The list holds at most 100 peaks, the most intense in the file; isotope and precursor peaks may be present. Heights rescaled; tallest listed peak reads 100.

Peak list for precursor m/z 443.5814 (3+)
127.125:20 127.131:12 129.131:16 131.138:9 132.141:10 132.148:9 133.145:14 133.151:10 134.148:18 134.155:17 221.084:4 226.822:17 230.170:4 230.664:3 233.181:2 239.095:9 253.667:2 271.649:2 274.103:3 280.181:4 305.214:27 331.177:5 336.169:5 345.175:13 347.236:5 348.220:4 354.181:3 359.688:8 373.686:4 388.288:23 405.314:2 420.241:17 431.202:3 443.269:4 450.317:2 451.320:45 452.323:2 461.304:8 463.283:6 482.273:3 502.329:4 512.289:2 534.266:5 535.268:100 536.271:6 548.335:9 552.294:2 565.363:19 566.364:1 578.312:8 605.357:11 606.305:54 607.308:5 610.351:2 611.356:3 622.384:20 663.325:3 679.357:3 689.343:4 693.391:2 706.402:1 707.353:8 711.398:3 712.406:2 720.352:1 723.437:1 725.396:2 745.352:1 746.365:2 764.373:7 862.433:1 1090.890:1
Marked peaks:
127.125 reporter ion
127.131 reporter ion
129.131 reporter ion
131.138 reporter ion
132.141 reporter ion
132.148 reporter ion
133.145 reporter ion
133.151 reporter ion
134.148 reporter ion
134.155 reporter ion
305.214 tag ion
420.241 b1
451.320 y1
452.323 y1 isotope
535.268 b2
536.271 b2 isotope
548.335 y2-NH3
565.363 y2
566.364 y2 isotope
578.312 a3
605.357 y3-NH3
606.305 b3
607.308 b3 isotope
622.384 y3
679.357 a4
689.343 b4-H2O
706.402 y4-NH3
707.353 b4
723.437 y4
746.365 b5-H2O
764.373 b5
ID: [+304.2071]-DDATGNK[+304.2071] [almost certain]
Formula: C43[13C]14H95N11[15N]4O20 | Bonds covered: 6 of 6 | Species: Bdellovibrio bacteriovorus | Order not fixed by the main ion series: none

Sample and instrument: The sample analysed here came from Bdellovibrio bacteriovorus HD100. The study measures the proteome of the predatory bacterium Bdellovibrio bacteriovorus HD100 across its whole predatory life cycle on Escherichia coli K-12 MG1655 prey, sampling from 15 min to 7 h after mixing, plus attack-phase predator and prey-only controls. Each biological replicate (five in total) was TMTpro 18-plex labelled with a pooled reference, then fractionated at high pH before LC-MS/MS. Recorded for this sample: strain: HD100 and K-12 MG1655; material: cell pellet; genotype: wild type; medium: Ca/HEPES buffer. Enzymatic digestion was performed using trypsin. For these measurements the instrument was Orbitrap Fusion Lumos.